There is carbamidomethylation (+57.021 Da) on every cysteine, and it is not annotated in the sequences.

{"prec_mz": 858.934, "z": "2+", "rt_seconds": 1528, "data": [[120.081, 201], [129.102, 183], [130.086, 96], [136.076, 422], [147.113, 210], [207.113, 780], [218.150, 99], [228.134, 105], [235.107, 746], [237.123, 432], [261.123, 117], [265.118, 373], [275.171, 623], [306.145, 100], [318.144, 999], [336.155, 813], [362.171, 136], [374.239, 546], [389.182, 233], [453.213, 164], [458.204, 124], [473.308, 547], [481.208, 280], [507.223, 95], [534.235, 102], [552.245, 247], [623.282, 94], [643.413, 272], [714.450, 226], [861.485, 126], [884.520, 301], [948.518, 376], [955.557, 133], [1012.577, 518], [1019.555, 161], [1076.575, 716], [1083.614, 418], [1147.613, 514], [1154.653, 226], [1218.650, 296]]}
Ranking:
  SFTYAAGASM[+15.9949]AGIVVGAK [99%]
Cleavages seen: 15 of 17
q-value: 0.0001
From protein: Phosphate butyryltransferase (ptb2, B5YA15)
Position in protein: 255-272
Taxon: Coprothermobacter proteolyticus
Neutral mass: 1715.853 Da
Order not fixed by the main ion series: S1-F2, G12-I13
Matched peaks:
120.08 immonium F
129.10 y1-H2O
130.09 y1-NH3
136.08 immonium Y
147.11 y1
207.11 a2
218.15 y2
228.13 internal VGA
235.11 b2
237.12 internal TY-CO
265.12 internal TY
275.17 y3
306.15 internal YAA
318.14 b3-H2O
336.16 b3
374.24 y4
389.18 internal M[+15.9949]AGI
473.31 y5
481.21 b4-H2O
552.25 b5-H2O
623.28 b6-H2O
643.41 y7
714.45 y8
861.49 y9
884.52 y10-CH4SO
948.52 y10
955.56 y11-CH4SO
1012.58 y12-CH4SO
1019.56 y11
1076.58 y12
1083.61 y13-CH4SO
1147.61 y13
1154.65 y14-CH4SO
1218.65 y14

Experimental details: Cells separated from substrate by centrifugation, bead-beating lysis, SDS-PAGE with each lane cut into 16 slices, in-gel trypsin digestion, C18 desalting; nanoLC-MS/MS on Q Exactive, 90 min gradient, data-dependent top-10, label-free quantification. Sample conditions: organism: SEM1b microbial consortium (Ruminiclostridium thermocellum, Coprothermobacter proteolyticus, Methanothermobacter thermautotrophicus and others); material: cells from culture; medium: spruce cellulose medium; time: 13 h. Enzyme: trypsin. Fragmentation by HCD; spectra measured on Q Exactive.